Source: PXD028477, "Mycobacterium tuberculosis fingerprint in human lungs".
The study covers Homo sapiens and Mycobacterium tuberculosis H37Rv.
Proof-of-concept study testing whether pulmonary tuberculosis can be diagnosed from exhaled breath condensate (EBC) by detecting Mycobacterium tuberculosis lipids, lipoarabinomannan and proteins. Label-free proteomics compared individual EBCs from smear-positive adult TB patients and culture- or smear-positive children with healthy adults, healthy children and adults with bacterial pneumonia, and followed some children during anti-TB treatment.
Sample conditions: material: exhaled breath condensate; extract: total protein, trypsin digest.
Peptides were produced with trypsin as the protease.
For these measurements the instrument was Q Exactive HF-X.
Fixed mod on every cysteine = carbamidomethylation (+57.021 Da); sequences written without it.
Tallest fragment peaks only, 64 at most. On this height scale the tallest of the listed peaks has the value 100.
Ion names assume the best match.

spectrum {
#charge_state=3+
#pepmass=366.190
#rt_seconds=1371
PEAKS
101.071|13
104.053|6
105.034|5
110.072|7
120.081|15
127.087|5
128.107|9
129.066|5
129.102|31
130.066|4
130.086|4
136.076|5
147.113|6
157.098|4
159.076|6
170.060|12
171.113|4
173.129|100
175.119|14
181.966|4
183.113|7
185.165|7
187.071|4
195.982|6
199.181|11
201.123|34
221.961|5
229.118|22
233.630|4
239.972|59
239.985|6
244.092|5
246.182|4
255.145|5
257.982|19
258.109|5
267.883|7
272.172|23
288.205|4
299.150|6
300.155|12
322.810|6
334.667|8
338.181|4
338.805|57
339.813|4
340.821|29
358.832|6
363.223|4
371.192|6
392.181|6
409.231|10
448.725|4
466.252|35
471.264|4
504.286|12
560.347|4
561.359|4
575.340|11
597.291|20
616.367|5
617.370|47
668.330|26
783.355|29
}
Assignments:
175.12 → y1
272.17 → y2
409.23 → y3
466.25 → y4
233.63 → y4^2
597.29 → y5
299.15 → y5^2
668.33 → y6
334.67 → y6^2
783.36 → y7
392.18 → y7^2
448.73 → y8^2
201.12 → b2
255.15 → y2-NH3
183.11 → b2-H2O
173.13 → a2
159.08 → int DA-CO
187.07 → int DA
229.12 → int LD
300.16 → int LDA
104.05 → immonium M
110.07 → immonium H
Candidates:
#1 TVLDAMGHPR, high
Modifications: none | Elemental formula: C46H77N15O14S | Theoretical neutral mass: 1095.5495 Da | Bonds covered: 8 of 9 | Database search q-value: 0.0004 | From protein: Putative L-lactate dehydrogenase (lldD, P9WND5) | Organism: Mycobacterium tuberculosis | Neutral mass: 1095.548 Da